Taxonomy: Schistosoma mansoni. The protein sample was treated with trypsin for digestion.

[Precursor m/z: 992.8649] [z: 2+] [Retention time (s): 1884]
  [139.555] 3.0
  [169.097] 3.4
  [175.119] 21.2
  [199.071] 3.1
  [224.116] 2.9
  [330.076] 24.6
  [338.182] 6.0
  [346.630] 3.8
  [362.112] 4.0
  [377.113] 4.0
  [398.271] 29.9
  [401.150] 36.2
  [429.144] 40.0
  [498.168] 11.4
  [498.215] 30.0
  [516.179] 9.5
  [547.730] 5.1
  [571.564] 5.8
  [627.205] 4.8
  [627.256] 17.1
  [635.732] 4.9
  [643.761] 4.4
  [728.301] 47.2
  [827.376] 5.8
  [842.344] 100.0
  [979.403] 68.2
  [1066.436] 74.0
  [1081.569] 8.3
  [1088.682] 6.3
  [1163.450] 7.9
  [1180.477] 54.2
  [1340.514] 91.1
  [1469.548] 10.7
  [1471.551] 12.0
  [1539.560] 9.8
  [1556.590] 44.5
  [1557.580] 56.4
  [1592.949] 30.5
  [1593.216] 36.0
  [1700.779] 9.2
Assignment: C[Pyro-carbamidomethyl]DAVSEC[Carbamidomethyl]NSHNTEC[Carbamidomethyl]YR
Certainty: 70%
Precursor neutral mass: 1983.715 Da
Assigned peaks: y1 = 175.119; b3 = 330.076; y2 = 338.182; internal C[Carbamidomethyl]NS = 362.112; internal SEC[Carbamidomethyl] = 377.113; a4 = 401.150; b4 = 429.144; b5-H2O = 498.168; y3 = 498.215; b5 = 516.179; b6-H2O = 627.205; y4 = 627.256; y5 = 728.301; y6 = 842.344; y7 = 979.403; y8 = 1066.436; y9-NH3 = 1163.450; y9 = 1180.477; y10 = 1340.514; y11 = 1469.548; y12-NH3 = 1539.560; y12 = 1556.590; y12+i = 1557.580